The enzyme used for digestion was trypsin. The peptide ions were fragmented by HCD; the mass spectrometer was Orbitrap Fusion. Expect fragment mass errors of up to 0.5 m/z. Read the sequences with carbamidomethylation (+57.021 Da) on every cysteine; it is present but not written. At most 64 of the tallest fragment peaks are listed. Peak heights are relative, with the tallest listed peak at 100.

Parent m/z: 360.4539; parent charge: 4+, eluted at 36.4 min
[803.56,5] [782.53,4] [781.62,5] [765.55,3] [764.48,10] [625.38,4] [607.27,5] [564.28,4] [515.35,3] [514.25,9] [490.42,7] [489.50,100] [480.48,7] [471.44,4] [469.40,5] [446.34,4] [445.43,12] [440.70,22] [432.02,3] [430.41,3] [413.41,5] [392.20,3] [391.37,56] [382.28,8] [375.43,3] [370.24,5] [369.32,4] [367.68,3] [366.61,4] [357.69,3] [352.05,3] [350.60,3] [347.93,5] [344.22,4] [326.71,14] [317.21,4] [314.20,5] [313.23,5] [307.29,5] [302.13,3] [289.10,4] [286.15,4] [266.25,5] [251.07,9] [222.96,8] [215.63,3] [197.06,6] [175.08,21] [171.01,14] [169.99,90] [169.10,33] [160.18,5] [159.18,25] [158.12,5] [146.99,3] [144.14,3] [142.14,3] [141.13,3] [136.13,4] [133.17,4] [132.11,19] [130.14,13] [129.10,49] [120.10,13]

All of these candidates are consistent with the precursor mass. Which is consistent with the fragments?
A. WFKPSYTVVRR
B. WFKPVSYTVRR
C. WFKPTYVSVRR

Choice B, WFKPVSYTVRR.

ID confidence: very strong, 99%
Fragment matches: 175.08: y1 +R, 430.41: y3 +VR, 391.37: y6++ +SYT, 440.70: y7++ +V, 489.50: y8++ +P, 326.71: y8+++, 514.25: y4-NH3, 764.48: y6-NH3, 382.28: y6-H2O++, 120.10: F immonium, 136.13: Y immonium, 159.18: W immonium, 515.35: y4-NH3 isotope, 765.55: y6-NH3 isotope